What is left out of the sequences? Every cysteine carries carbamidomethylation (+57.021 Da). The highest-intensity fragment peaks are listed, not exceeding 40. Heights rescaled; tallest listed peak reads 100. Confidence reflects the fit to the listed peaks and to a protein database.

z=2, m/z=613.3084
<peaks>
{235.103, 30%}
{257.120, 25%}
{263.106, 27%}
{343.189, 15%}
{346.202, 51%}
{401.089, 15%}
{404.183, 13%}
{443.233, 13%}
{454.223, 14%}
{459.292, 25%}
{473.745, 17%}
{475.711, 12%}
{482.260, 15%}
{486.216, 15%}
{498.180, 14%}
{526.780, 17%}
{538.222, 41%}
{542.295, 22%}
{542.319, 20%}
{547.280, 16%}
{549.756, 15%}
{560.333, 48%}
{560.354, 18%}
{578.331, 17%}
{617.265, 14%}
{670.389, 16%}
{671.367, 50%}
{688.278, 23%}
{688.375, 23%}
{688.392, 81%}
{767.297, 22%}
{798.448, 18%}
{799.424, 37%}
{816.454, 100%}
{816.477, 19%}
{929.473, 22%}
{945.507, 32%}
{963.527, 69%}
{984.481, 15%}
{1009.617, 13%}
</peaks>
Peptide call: DFFQQTLAQK - confident, 99%
Modifications: none
Monoisotopic mass: 1224.6139 Da
Mass error: -9.5 ppm
Explained intensity: 65%
Bonds covered: 6 of 9
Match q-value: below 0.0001
Marked peaks: 816.454 y(7) | 688.392 y(6) | 963.527 y(8) | 346.202 y(3) | 671.367 y(6)-NH3 | 560.333 y(5) | 538.222 b(4) | 799.424 y(7)-NH3 | 945.507 y(8)-H2O | 235.103 a(2) | 263.106 b(2) | 459.292 y(4) | 542.319 y(5)-H2O | 798.448 y(7)-H2O | 473.745 y(8)-NH3++ | 670.389 y(6)-H2O | 547.280 y(9)-NH3++ | 482.260 y(8)++

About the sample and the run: Digestion was done with trypsin.